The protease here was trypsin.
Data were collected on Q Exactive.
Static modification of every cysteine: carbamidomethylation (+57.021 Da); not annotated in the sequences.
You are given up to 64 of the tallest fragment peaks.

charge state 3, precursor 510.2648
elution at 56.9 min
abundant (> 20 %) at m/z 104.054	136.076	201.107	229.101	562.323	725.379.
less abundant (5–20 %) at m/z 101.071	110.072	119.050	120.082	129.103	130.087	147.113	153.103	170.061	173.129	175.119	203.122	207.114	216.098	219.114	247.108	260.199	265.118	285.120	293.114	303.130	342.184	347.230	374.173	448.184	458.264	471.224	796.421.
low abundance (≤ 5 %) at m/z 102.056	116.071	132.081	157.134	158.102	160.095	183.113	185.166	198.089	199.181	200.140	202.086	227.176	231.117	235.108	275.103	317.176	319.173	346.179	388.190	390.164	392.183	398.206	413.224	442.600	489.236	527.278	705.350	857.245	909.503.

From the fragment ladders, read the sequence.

The precursor m/z of 510.2648 at charge 3+ translates to a neutral mass of 1527.773 Da.

y-ion series, C-terminus onward, starting at 19.018 (water plus a proton):
y1 147.113: +128.095 = K
y2 260.199: +113.086 = L/I
y3 347.230: +87.031 = S
y5 562.323: +215.093 = a gap (could be N + T, or Q + S, in either order)
y6 725.379: +163.056 = Y
y7 796.421: +71.042 = A
y8 909.503: +113.082 = L/I
Remainder from the last y ion to MH+: 619.28 = a gap, left open

For the b series, read from the N-terminus and start from a proton (1.007):
b2 293.114: +292.107 = a gap (could be E + Y, in either order)
b3 392.183: +99.069 = V
b4 489.236: +97.053 = P

b 489.236 plus y 909.503 differs from the neutral mass plus two protons by 131.05 = M

The steps fix (292.107 Da)VPMLAY(215.093 Da)SLK, where a mass stands for residues that they leave open. Read L as L or I.

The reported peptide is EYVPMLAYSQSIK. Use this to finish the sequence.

The gap of 292.107 is EY, calculated 292.106.
The gap of 215.093 is SQ, calculated 215.091.
Peptide mass: 1527.764 Da (calculated).

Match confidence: 99%
Ions assigned:
101.071,imm Q
102.056,a1
104.054,imm M
129.103,y1-18
130.087,y1-17
136.076,imm Y
147.113,y1
198.089,int(SQ-18)
201.107,int(PM-28)
207.114,int(AY-28)
216.098,int(SQ)
229.101,int(PM)
235.108,int(AY)
260.199,y2
265.118,a2
275.103,b2-18
285.120,int(SQS-18)
293.114,b2
303.130,int(SQS)
342.184,int(PML)
347.230,y3
374.173,b3-18
392.183,b3
413.224,int(PMLA)
458.264,y4-17
471.224,b4-18
489.236,b4
562.323,y5
725.379,y6
796.421,y7
909.503,y8